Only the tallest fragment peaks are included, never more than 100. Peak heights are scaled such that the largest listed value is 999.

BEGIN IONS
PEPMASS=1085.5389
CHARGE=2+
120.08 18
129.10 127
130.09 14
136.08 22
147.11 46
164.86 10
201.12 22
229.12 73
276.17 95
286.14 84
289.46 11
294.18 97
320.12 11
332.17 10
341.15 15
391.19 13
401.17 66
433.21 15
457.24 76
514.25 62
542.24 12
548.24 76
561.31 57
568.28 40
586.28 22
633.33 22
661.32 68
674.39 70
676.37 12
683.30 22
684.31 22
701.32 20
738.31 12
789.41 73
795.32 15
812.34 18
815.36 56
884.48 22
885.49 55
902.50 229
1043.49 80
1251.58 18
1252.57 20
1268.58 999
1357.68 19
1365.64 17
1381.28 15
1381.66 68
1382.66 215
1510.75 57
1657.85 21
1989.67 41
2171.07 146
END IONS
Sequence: IDLGDFKLPENLNDEYFK
Probability: 99%
Competing matches: none close
Modifications: none | Intensity explained: 70% | Bonds covered: 11 of 17 | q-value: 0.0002 | Protein: Large ribosomal subunit protein eL6 (LOC113503104, A0A7E5WJ27) | Species: Trichoplusia ni | Measured neutral mass: 2169.063 Da | Residues the ladder does not order: I1-D2, L3-D5, P9-L12
Interpreted peaks: imm F (120.08); y1-18 (129.10); y1-17 (130.09); imm Y (136.08); y1 (147.11); a2 (201.12); b2 (229.12); y2-18 (276.17); int DLG (286.14); y2 (294.18); int GDF (320.12); int PEN (341.15); int DLGD (401.17); int LGDF (433.21); y3 (457.24); b5 (514.25); y4-18 (568.28); y4 (586.28); b6 (661.32); y5-18 (683.30); y5 (701.32); b7 (789.41); y6 (815.36); b8-18 (884.48); b8 (902.50); y10 (1268.58); y11 (1381.66)

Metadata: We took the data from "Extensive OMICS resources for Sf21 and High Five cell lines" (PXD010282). Species in the dataset: Spodoptera frugiperda and Trichoplusia ni. Conditions of this sample: strain: High Five; material: cells; extract: tryptic peptides, high pH reversed-phase prefractionated; method: MaxQuant Andromeda peak list, HCD FTMS. The proteins had been digested by trypsin. These are deconvoluted peaks, so an ion of higher charge, the precursor included, can appear at its 1+ m/z.